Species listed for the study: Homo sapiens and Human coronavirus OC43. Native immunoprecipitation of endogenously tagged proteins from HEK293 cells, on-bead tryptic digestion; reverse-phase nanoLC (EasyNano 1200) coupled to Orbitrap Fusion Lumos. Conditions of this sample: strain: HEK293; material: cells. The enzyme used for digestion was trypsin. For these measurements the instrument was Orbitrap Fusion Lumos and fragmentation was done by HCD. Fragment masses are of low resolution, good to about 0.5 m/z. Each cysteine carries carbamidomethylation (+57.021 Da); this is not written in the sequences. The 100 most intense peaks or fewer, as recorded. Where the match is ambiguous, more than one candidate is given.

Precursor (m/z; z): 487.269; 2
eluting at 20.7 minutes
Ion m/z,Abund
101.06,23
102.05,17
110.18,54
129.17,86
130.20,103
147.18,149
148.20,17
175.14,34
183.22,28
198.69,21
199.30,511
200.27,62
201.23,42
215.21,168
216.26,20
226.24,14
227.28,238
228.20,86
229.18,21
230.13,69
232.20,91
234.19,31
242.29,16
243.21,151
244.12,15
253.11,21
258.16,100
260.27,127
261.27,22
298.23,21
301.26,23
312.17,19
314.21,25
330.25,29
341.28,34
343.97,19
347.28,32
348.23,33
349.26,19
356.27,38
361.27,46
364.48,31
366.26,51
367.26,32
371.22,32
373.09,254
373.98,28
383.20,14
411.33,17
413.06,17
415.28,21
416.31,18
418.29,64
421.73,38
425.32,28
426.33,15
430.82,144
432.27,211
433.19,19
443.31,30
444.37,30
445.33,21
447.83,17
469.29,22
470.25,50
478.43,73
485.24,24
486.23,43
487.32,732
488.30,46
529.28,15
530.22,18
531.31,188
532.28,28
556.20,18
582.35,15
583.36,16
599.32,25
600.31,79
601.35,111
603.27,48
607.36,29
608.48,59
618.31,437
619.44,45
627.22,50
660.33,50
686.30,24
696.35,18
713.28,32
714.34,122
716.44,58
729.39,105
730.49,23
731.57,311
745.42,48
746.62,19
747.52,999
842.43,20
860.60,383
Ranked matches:
* LEAELATAR (0.90)
* ILESVAEGR (0.05)
Calculated monoisotopic mass: 972.5240 Da
Cleavages seen: 7 of 8
Neutral mass: 972.523 Da
Ion assignments (first sequence): 860.60 -> y8+, 731.57 -> y7+, 531.31 -> y5+, 215.21 -> a2+, 243.21 -> b2+, 430.82 -> y8++, 714.34 -> y7-NH3+, 418.29 -> y4+, 175.14 -> y1+, 347.28 -> y3+, 443.31 -> b4+, 330.25 -> y3-NH3+, 425.32 -> b4-H2O+, 532.28 -> y5+ isotope, 314.21 -> b3+, 842.43 -> y8-H2O+